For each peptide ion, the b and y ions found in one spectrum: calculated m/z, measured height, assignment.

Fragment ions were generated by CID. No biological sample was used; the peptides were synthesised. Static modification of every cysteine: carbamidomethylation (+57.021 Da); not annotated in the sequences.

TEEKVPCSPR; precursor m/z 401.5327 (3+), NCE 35
136.589: 1 <y2²⁺>
175.119: 4 <y1>
180.106: 2 <y3²⁺>
231.098: 297 <b2>
260.121: 2 <y4²⁺>
272.172: 23 <y2>
294.155: 8 <b5²⁺>
308.647: 240 <y5²⁺>
342.682: 8 <b6²⁺>
358.181: 36 <y6²⁺>
359.204: 60 <y3>
360.140: 30 <b3>
422.229: 107 <y7²⁺>
422.697: 107 <b7²⁺>
466.213: 4 <b8²⁺>
486.750: 999 <y8²⁺>
514.740: 3 <b9²⁺>
519.234: 26 <y4>
551.271: 221 <y9²⁺>
587.304: 46 <b5>
616.287: 217 <y5>
684.356: 2 <b6>
715.356: 45 <y6>
843.451: 1 <y7>
844.387: 1 <b7>
931.419: 1 <b8>

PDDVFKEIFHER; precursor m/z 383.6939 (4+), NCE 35
152.584: 6 <y2²⁺>
175.119: 77 <y1>
213.087: 75 <b2>
221.114: 171 <y3²⁺>
234.462: 6 <y5³⁺>
277.477: 42 <y6³⁺>
294.648: 114 <y4²⁺>
304.162: 298 <y2>
320.175: 61 <y7³⁺>
328.114: 452 <b3>
351.190: 115 <y5²⁺>
351.676: 115 <b6²⁺>
369.198: 225 <y8³⁺>
402.221: 999 <y9³⁺>
410.205: 100 <b10³⁺>
415.711: 212 <y6²⁺>
416.198: 212 <b7²⁺>
427.182: 193 <b4>
440.563: 108 <y10³⁺>
441.220: 428 <y3>
453.219: 40 <b11³⁺>
472.740: 96 <b8²⁺>
478.905: 925 <y11³⁺>
479.759: 840 <y7²⁺>
546.274: 98 <b9²⁺>
553.293: 415 <y8²⁺>
574.251: 78 <b5>
588.289: 145 <y4>
602.827: 129 <y9²⁺>
614.803: 10 <b10²⁺>
660.341: 8 <y10²⁺>
679.325: 2 <b11²⁺>
701.373: 61 <y5>
702.346: 30 <b6>
830.416: 67 <y6>
831.388: 38 <b7>
944.472: 5 <b8>
958.510: 2 <y7>
1091.541: 1 <b9>

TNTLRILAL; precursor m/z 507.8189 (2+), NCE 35
203.139: 405 <y2>
216.098: 132 <b2>
316.223: 66 <y3>
317.146: 49 <b3>
350.211: 18 <b6²⁺>
400.274: 13 <y7²⁺>
406.753: 86 <b7²⁺>
429.307: 67 <y4>
430.230: 49 <b4>
442.272: 999 <b8²⁺>
457.295: 4 <y8²⁺>
585.408: 102 <y5>
586.331: 103 <b5>
698.492: 102 <y6>
699.415: 139 <b6>
799.540: 276 <y7>
812.499: 912 <b7>
883.536: 307 <b8>
913.583: 2 <y8>

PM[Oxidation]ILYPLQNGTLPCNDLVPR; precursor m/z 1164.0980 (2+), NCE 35
358.180: 34 <b3>
371.240: 26 <y3>
471.264: 34 <b4>
484.324: 62 <y4>
592.808: 15 <y10²⁺>
599.351: 42 <y5>
621.319: 23 <y11²⁺>
634.327: 184 <b5>
678.340: 20 <y12²⁺>
713.394: 46 <y6>
731.380: 21 <b6>
742.370: 19 <y13²⁺>
844.464: 56 <b7>
847.438: 89 <y15²⁺>
873.425: 62 <y7>
928.970: 100 <y16²⁺>
970.477: 925 <y8>
972.522: 57 <b8>
985.512: 70 <y17²⁺>
1042.054: 94 <y18²⁺>
1083.562: 122 <y9>
1086.565: 54 <b9>
1115.572: 123 <y19²⁺>
1143.587: 71 <b10>
1184.609: 51 <y10>
1241.631: 149 <y11>
1244.634: 57 <b11>
1355.674: 153 <y12>
1357.718: 265 <b12>
1454.771: 20 <b13>
1483.732: 88 <y13>
1596.816: 73 <y14>
1614.802: 37 <b14>
1693.869: 999 <y15>
1728.845: 11 <b15>
1843.872: 27 <b16>
1856.932: 189 <y16>
1956.956: 14 <b17>
1970.016: 68 <y17>

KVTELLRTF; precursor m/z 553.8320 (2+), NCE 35
166.086: 8 <y1>
228.171: 73 <b2>
267.134: 44 <y2>
286.176: 1 <b5²⁺>
325.205: 1 <y5²⁺>
329.218: 18 <b3>
420.769: 106 <b7²⁺>
423.235: 152 <y3>
440.250: 37 <y7²⁺>
458.261: 42 <b4>
471.293: 132 <b8²⁺>
489.785: 3 <y8²⁺>
536.319: 344 <y4>
571.345: 44 <b5>
649.403: 238 <y5>
684.429: 55 <b6>
778.446: 162 <y6>
840.530: 48 <b7>
879.493: 999 <y7>
941.578: 8 <b8>
978.562: 389 <y8>

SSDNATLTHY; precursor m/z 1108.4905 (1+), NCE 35
319.140: 90 <y2>
404.141: 3 <b4>
420.188: 335 <y3>
475.178: 40 <b5>
533.272: 159 <y4>
576.226: 37 <b6>
634.320: 165 <y5>
689.310: 55 <b7>
705.357: 78 <y6>
790.358: 164 <b8>
819.400: 474 <y7>
927.417: 999 <b9>
934.427: 118 <y8>
1021.458: 7 <y9>

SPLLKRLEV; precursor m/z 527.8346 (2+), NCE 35
185.092: 67 <b2>
247.129: 26 <y2>
258.661: 4 <y4²⁺>
270.181: 14 <b5²⁺>
298.176: 332 <b3>
322.708: 15 <y5²⁺>
348.232: 19 <b6²⁺>
360.213: 29 <y3>
379.250: 62 <y6²⁺>
404.774: 62 <b7²⁺>
411.260: 336 <b4>
435.792: 566 <y7²⁺>
469.295: 999 <b8²⁺>
484.319: 512 <y8²⁺>
516.314: 232 <y4>
539.355: 15 <b5>
644.409: 632 <y5>
695.456: 56 <b6>
757.493: 540 <y6>
808.540: 121 <b7>
870.577: 184 <y7>
937.583: 37 <b8>
967.630: 9 <y8>

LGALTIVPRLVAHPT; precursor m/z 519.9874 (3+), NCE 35
171.113: 47 <b2>
213.111: 3 <y4²⁺>
217.118: 39 <y2>
242.150: 124 <b3>
319.187: 1 <y6²⁺>
354.177: 9 <y3>
355.234: 98 <b4>
397.238: 7 <y7²⁺>
425.214: 12 <y4>
445.764: 74 <y8²⁺>
456.282: 81 <b5>
461.298: 56 <b9²⁺>
495.298: 181 <y9²⁺>
524.283: 1 <y5>
551.840: 402 <y10²⁺>
567.374: 6 <b11²⁺>
569.366: 20 <b6>
602.364: 999 <y11²⁺>
602.892: 999 <b12²⁺>
637.367: 11 <y6>
658.906: 409 <y12²⁺>
668.434: 32 <b7>
671.422: 116 <b13²⁺>
694.425: 418 <y13²⁺>
719.948: 59 <b14²⁺>
722.935: 498 <y14²⁺>
765.487: 29 <b8>
793.468: 4 <y7>
890.521: 3 <y8>
921.588: 12 <b9>
989.589: 2 <y9>
1034.672: 2 <b10>